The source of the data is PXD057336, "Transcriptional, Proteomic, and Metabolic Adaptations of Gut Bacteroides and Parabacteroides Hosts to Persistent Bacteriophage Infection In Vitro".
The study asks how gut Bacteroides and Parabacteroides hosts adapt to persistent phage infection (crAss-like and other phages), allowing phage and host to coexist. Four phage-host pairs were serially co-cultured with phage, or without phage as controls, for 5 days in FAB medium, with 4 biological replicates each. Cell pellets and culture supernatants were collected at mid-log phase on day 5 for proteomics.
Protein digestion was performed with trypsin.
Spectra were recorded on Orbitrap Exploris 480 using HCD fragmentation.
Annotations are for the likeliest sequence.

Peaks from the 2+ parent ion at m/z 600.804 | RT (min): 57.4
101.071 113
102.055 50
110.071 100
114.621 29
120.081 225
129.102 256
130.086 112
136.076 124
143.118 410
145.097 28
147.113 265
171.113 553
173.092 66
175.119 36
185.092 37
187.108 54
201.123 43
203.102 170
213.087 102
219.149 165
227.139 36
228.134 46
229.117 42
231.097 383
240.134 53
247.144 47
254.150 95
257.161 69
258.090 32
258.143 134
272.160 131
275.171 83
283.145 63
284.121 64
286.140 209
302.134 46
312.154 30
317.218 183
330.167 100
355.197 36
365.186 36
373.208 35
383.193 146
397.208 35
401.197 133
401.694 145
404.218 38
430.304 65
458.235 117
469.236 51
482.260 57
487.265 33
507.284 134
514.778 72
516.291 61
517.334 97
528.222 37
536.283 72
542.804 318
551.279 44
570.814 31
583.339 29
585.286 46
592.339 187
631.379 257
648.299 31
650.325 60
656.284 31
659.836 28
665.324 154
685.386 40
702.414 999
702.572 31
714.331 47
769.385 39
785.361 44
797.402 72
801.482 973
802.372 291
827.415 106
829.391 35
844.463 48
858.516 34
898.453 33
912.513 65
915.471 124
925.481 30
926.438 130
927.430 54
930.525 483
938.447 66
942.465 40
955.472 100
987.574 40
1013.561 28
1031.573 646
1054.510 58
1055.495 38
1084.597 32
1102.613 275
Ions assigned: y1 +K 147.11; y2 +Q 275.17; y3 +E 404.22; y4 +F 551.28; y5 +N 665.32; y6 +H 802.37; y6 2+ 401.69; y7 +L 915.47; y7 2+ 458.24; y8 2+ +I 514.78; b3 +GDI 286.14; b5 +LH 536.28; b6 +N 650.33; b7 +F 797.40; b8 +E 926.44; b9 +Q 1054.51; y1-H2O 129.10; y1-NH3 130.09; y2-H2O 257.16; y5-NH3 648.30; y6-NH3 785.36; y7-NH3 898.45; a3 258.14; internal HNFE 528.22; immonium Q 101.07; immonium E 102.06; immonium H 110.07; immonium F 120.08
Leading candidate: GDILHNFEQK, secure
PTMs: none; Chemical formula: C53H81N15O17; Explained intensity: 25%; Observed mass: 1199.593 Da; Specificity: one end was not made by the enzyme; Order not shown by the fragments: G1-D2